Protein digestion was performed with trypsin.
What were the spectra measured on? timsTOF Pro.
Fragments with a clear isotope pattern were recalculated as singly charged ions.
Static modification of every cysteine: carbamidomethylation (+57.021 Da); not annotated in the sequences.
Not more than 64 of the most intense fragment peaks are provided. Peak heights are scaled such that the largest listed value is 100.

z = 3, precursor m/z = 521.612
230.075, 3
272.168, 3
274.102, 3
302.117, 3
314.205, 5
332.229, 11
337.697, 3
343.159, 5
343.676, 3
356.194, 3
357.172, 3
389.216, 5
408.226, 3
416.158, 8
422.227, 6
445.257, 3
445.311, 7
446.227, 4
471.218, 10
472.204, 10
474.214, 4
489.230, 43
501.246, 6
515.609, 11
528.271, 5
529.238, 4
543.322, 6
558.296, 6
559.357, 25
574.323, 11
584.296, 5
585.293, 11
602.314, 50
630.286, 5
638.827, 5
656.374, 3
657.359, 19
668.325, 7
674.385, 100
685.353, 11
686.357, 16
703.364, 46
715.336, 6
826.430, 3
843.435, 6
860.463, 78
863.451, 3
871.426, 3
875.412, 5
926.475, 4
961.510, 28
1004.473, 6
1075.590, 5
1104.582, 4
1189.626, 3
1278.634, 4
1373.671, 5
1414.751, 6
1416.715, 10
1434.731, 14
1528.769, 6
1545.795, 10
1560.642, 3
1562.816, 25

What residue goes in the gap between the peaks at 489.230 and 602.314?
The observed gap, 113.084, agrees with the residue mass of leucine or isoleucine (L/I), 113.084.

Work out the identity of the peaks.
274.102: ASD internal | 302.117: WD internal | 332.229: y3 | 337.697: y6++ | 343.159: DNL internal | 343.676: b7-NH3++ | 356.194: b4-H2O | 416.158: WDN internal | 422.227: y7-NH3++ | 445.311: y4 | 471.218: b5-H2O | 472.204: b5-NH3 | 489.230: b5 | 515.609: precursor-H2O+++ | 529.238: WDNL internal | 559.357: y5 | 574.323: a6 | 585.293: b6-NH3 | 602.314: b6 | 638.827: y11++ | 656.374: y6-H2O | 657.359: y6-NH3 | 674.385: y6 | 685.353: b7-H2O | 703.364: b7 | 843.435: y7-NH3 | 860.463: y7 | 871.426: b8-H2O | 961.510: y8 | 1004.473: b9 | 1189.626: y10 | 1416.715: b13 | 1434.731: y13 | 1562.816: precursor

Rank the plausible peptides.
KSASDLTWDNLKGK, confident

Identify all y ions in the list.
y3, y4, y5, y6, y7, y8, y10, y11 and y13.

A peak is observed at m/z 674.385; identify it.
The ion y6 accounts for m/z 674.385: the last 6 residues (DNLKGK), charge 1+.